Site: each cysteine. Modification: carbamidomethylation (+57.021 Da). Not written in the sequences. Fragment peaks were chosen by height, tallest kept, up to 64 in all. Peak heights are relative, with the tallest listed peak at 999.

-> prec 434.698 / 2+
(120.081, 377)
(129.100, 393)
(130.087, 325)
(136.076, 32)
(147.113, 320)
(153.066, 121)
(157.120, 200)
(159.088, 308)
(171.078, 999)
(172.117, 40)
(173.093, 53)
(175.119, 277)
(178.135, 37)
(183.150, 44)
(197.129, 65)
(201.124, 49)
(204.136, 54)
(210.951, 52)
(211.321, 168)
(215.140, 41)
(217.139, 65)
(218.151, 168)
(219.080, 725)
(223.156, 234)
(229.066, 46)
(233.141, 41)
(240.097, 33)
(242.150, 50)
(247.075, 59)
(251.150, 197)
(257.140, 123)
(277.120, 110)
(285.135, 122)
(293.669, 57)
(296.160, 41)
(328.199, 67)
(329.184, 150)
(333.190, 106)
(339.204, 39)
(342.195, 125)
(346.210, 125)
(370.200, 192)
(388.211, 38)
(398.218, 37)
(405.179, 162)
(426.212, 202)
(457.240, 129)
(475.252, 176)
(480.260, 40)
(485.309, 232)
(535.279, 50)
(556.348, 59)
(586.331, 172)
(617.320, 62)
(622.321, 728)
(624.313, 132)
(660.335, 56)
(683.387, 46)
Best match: DMFEQAK [99%]
PTMs: none | Elemental formula: C37H57N9O13S | Monoisotopic mass: 867.3797 Da | Matched intensity: 39% | Cleavages seen: 5 of 6 | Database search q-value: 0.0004 | Protein's organism: Brucella abortus | Precursor neutral mass: 867.381 Da
Fragment matches: 622.321 (y5), 219.080 (a2), 120.081 (Imm-F), 130.087 (y1-NH3), 147.113 (y1), 475.252 (y4), 218.151 (y2), 405.179 (internal-FEQ), 329.184 (y3-NH3), 457.240 (y4-H2O), 346.210 (y3), 328.199 (y3-H2O), 247.075 (b2), 201.124 (y2-NH3), 229.066 (b2-H2O)

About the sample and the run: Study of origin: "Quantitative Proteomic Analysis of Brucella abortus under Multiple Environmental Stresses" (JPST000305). Material from Brucella abortus was analysed. Brucella abortus was exposed for 3 h to seven single stresses (serum, nutrient starvation, acid/heat/salt/osmotic, peroxide/nitric oxide, oxygen deficiency, iron limitation, polymyxin B) and a combined multi-stress, then compared with a control grown in tryptic soy broth. Label-free proteomics quantified the proteome changes, with two biological and two technical replicates per condition. Proteins were cut into peptides with trypsin. Instrument = Q Exactive.